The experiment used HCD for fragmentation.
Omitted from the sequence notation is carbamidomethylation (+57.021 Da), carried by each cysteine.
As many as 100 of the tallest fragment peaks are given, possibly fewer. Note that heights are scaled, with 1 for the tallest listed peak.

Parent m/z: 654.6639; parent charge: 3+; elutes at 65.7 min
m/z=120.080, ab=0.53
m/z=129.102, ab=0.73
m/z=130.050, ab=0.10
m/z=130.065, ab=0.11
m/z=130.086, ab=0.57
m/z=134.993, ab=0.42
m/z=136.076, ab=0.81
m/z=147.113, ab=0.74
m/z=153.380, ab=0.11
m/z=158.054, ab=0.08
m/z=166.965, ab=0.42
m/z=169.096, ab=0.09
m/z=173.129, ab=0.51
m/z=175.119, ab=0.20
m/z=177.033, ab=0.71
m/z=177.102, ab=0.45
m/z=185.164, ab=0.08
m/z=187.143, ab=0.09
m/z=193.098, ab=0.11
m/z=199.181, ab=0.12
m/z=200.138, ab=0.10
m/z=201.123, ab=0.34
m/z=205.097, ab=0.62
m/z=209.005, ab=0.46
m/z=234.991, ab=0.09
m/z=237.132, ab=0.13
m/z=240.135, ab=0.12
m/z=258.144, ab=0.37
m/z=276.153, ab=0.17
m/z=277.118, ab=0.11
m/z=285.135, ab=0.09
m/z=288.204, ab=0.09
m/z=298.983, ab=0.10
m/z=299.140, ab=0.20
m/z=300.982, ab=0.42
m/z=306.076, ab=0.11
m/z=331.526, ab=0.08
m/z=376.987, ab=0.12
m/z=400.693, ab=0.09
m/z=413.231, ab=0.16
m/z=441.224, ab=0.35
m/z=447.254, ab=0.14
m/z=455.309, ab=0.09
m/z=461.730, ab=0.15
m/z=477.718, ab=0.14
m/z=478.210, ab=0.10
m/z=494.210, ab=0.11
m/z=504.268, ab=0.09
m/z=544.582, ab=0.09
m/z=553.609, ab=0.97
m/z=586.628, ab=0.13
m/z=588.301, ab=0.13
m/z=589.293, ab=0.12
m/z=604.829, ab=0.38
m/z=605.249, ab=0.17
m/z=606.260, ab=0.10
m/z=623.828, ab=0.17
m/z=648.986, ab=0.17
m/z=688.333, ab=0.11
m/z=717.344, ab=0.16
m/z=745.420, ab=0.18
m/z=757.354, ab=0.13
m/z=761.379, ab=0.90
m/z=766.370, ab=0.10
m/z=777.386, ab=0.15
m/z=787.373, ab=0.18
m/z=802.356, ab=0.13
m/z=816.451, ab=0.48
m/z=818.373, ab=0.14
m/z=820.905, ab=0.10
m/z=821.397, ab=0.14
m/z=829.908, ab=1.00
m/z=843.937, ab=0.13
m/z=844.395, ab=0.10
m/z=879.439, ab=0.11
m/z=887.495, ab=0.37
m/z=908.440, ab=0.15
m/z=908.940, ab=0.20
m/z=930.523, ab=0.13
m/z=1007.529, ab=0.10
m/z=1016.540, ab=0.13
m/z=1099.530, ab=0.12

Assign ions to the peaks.
120.080 is imm F; 129.102 is y1-H2O; 130.086 is y1-NH3; 147.113 is y1; 177.102 is a2; 205.097 is b2; 237.132 is int. VH; 258.144 is y2-H2O; 276.153 is y2; 277.118 is int. FE; 285.135 is int. HF; 400.693 is b7-H2O 2+; 413.231 is a4; 441.224 is b4; 553.609 is y14 3+; 586.628 is y15 3+; 588.301 is b5; 648.986 is prec-NH3 3+; 717.344 is b6; 745.420 is y6; 761.379 is y13 2+; 787.373 is b14 2+; 816.451 is y7; 818.373 is b7; 820.905 is y14-H2O 2+; 821.397 is y14-NH3 2+; 829.908 is y14 2+; 879.439 is y15 2+; 887.495 is y8; 908.440 is b16 2+; 908.940 is b16 2+ M+1; 1016.540 is y9

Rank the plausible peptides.
GFVHFETQEAAERAIEK
Probability: 0.99